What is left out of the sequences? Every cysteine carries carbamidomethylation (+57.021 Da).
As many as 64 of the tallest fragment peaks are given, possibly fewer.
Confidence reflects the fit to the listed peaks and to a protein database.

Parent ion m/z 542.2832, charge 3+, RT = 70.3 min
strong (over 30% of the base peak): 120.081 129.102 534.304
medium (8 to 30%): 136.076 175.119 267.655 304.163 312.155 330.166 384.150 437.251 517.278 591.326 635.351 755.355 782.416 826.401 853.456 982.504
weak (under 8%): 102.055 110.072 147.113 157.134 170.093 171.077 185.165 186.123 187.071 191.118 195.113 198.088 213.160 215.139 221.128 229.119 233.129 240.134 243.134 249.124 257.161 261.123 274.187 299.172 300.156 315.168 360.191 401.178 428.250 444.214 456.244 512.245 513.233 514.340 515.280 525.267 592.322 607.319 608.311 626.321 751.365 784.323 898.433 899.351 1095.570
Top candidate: QSGEKIEAFTPYVR
Estimated confidence: almost certain
Other possibilities: none in contention
Modified residues: none
Monoisotopic mass: 1623.8257 Da
Precursor mass error: +1.3 ppm
Share of listed intensity explained: 68%
Bonds covered: 9 of 13
Organism: Helicobacter cinaedi
Peak annotations:
| m/z | ion |
|---|---|
| 175.12 | y1 |
| 274.19 | y2 |
| 437.25 | y3 |
| 534.30 | y4 |
| 267.66 | y4++ |
| 635.35 | y5 |
| 782.42 | y6 |
| 853.46 | y7 |
| 982.50 | y8 |
| 1095.57 | y9 |
| 257.16 | y2-NH3 |
| 517.28 | y4-NH3 |
| 198.09 | b2-H2O |
| 384.15 | b4-H2O |
| 512.25 | b5-H2O |
| 513.23 | b5-NH3 |
| 626.32 | b6-NH3 |
| 755.36 | b7-NH3 |
| 826.40 | b8-NH3 |
| 187.07 | GE internal |
| 215.14 | IE-CO internal |
| 221.13 | FT-CO internal |
| 233.13 | PY-CO internal |
| 243.13 | IE internal |
| 249.12 | FT internal |
| 261.12 | PY internal |
| 315.17 | GEK internal |
| 360.19 | PYV internal |
| 428.25 | GEKI internal |
| 102.06 | imm E |
| 120.08 | imm F |
| 136.08 | imm Y |

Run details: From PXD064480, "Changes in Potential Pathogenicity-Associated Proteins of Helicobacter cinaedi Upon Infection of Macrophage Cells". The biological source of the sample is Helicobacter cinaedi CCUG 18818 = ATCC BAA-847. Sample conditions: strain: ATCC BAA-847. The proteins had been digested by trypsin. These spectra were measured on Q Exactive HF.